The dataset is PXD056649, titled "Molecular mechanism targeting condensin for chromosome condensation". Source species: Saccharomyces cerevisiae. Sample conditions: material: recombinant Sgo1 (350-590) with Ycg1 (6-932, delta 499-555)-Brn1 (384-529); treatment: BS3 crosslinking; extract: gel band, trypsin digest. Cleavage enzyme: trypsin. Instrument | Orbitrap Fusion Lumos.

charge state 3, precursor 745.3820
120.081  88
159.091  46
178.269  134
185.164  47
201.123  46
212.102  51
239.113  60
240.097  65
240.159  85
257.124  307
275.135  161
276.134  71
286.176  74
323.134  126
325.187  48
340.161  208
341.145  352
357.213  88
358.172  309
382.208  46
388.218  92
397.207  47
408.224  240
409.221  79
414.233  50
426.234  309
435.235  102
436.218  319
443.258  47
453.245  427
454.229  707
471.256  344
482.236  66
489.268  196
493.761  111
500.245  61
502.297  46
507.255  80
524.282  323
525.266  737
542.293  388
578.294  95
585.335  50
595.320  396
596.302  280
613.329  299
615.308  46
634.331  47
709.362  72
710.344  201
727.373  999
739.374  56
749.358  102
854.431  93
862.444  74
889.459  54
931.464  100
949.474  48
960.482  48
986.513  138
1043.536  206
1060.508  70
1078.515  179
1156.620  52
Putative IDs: not identified
Precursor neutral mass: 2233.124 Da